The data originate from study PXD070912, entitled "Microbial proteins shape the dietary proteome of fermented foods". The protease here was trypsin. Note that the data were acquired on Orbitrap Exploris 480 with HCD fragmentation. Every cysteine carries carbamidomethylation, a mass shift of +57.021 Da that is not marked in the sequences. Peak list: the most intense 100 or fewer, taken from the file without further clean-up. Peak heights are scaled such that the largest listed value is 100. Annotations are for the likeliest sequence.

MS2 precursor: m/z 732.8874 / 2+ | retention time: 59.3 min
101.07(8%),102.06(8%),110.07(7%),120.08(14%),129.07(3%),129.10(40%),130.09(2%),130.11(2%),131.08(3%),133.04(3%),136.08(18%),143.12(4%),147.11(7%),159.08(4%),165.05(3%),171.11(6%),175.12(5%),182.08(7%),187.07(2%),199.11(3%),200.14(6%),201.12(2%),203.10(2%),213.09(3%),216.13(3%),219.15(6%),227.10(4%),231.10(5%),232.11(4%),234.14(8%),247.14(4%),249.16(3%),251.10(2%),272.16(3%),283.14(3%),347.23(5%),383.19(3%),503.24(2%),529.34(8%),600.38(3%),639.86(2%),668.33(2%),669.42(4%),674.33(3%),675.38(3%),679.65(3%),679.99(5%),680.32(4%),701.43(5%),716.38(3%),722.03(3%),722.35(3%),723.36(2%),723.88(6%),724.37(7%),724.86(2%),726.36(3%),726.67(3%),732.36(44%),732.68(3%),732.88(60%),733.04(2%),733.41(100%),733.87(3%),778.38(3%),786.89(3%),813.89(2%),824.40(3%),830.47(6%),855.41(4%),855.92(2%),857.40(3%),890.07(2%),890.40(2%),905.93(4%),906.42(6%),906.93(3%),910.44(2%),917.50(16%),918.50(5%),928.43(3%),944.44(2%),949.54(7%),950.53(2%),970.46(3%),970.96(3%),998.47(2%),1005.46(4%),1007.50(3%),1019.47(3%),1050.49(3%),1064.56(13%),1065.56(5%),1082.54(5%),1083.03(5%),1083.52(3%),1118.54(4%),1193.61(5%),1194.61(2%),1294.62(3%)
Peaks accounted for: [(147.11, "y1 +K"), (234.14, "y2 +S"), (347.23, "y3 +L"), (949.54, "y8"), (639.86, "y11++ +NSK"), (675.38, "y12++ +A"), (187.07, "b2 +DA"), (1005.46, "b9"), (503.24, "b9++"), (1118.54, "b10 +I"), (129.10, "y1-H2O"), (130.09, "y1-NH3"), (216.13, "y2-H2O"), (159.08, "a2"), (723.88, "prec-H2O++"), (724.37, "prec-NH3++"), (102.06, "E immonium"), (120.08, "F immonium"), (130.11, "y1-H2O M+1")]
Proposed peptides: {"DANSKFENVILSK": 0.99}
Elemental formula: C64H105N17O22 | Mass error: -1.2 ppm | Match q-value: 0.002 | Measured neutral mass: 1463.760 Da